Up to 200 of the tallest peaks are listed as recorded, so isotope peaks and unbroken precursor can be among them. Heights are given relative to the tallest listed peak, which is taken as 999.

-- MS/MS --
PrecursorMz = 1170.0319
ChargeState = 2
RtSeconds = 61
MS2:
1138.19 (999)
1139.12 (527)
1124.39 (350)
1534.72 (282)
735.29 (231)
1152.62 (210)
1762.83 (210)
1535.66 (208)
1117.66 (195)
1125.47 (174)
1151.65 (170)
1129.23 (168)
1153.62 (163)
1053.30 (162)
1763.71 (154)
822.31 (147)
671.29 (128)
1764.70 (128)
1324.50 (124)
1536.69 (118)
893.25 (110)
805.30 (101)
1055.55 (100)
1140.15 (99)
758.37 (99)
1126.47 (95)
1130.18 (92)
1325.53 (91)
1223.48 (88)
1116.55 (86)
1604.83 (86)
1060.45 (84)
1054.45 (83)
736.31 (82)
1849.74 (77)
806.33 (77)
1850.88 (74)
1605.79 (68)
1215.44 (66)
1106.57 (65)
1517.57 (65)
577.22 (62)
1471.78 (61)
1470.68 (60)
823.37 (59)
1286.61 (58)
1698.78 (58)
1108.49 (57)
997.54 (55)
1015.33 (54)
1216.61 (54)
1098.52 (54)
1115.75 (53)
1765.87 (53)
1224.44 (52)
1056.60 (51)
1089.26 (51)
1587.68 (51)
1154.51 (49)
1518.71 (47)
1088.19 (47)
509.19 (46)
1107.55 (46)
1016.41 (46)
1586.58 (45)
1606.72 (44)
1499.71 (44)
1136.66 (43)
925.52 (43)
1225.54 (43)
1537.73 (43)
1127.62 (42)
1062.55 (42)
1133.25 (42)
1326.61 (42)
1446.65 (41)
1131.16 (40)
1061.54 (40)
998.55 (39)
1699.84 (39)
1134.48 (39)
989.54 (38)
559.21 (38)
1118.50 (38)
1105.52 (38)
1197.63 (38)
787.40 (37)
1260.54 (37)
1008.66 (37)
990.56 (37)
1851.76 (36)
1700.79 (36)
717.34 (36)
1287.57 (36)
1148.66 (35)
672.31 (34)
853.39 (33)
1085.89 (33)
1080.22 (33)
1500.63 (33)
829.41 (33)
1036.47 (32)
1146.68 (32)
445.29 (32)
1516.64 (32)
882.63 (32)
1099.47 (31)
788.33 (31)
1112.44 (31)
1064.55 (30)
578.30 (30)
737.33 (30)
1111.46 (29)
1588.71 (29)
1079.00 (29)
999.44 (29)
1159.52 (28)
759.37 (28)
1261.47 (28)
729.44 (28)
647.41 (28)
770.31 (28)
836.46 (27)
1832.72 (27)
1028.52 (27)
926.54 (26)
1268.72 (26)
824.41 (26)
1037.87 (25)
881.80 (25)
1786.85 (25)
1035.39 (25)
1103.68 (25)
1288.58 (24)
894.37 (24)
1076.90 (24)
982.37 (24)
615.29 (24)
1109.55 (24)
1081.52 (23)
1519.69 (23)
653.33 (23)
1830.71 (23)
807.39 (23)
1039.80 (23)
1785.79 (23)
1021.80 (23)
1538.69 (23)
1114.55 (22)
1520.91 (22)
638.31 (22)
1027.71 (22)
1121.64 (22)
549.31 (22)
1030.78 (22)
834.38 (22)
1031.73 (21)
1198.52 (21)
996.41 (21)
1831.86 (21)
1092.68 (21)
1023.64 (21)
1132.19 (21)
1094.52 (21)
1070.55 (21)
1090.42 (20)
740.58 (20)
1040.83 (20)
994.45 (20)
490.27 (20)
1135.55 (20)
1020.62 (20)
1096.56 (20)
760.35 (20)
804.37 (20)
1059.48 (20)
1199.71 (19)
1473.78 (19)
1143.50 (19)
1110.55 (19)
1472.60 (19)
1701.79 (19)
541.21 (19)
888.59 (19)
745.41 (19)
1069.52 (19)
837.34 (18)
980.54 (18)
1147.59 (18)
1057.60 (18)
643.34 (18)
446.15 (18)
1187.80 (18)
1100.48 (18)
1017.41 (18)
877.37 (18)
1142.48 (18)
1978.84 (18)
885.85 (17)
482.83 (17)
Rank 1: YPTQSPMPLTVAC(cam)ASPEM(ox)ASGK
Certainty: 0.99
Chemical formula: C99H159N25O34S3
Theoretical neutral mass: 2338.0643 Da
Precursor mass error: -6.5 ppm
Matched intensity: 33%
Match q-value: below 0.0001
Order not shown by the fragments: Y1-Q4, P6-M7, P8-L9, M18-K22
Ion assignments: y_5 at 509.19; a_5 at 549.31; b_5-18 at 559.21; b_5 at 577.22; b_5 isotope at 578.30; y_6 at 638.31; y_7 at 735.29; y_7 isotope at 736.31; b_7 at 805.30; y_8 at 822.31; y_8 isotope at 823.37; y_9 at 893.25; y_9 isotope at 894.37; y_10-18 at 1035.39; y_10 at 1053.30; y_10 isotope at 1054.45; b_10-18 at 1098.52; b_10 at 1116.55; y_11 at 1124.39; y_11 isotope at 1125.47; b_11-18 at 1197.63; y_12 at 1223.48; y_12 isotope at 1224.44; b_12 at 1286.61; b_12 isotope at 1287.57; y_13 at 1324.50; y_13 isotope at 1325.53; b_13 at 1446.65; b_14-18 at 1499.71; y_15-18 at 1516.64; y_15 at 1534.72; y_15 isotope at 1535.66; b_15-17 at 1587.68; b_15-17 isotope at 1588.71; b_15 at 1604.83; b_15 isotope at 1605.79; y_17 at 1762.83; y_17 isotope at 1763.71; b_17 at 1830.71; y_18 at 1849.74; y_18 isotope at 1850.88

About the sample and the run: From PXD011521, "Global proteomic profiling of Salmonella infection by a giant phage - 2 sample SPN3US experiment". Proteolytic enzyme: trypsin. The data come from LTQ Orbitrap Velos. MS2 resolution: low (0.5 m/z tolerance).